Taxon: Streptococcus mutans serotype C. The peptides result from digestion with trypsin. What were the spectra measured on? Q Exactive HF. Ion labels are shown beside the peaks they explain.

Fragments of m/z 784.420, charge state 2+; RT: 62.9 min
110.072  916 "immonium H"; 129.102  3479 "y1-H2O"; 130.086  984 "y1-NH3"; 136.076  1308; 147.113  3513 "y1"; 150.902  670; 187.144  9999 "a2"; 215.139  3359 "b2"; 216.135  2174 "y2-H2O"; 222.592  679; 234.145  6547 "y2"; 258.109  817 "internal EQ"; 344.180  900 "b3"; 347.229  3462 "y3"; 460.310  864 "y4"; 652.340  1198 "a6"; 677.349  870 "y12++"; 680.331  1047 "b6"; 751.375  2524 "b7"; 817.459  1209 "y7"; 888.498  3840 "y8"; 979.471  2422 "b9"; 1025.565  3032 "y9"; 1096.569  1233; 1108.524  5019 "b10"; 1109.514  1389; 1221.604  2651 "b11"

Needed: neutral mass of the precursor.
The calculation (m/z − 1.00728) × 2 returns 1566.825 Da.

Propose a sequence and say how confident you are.
TIEQAHALDEILSK (near certain)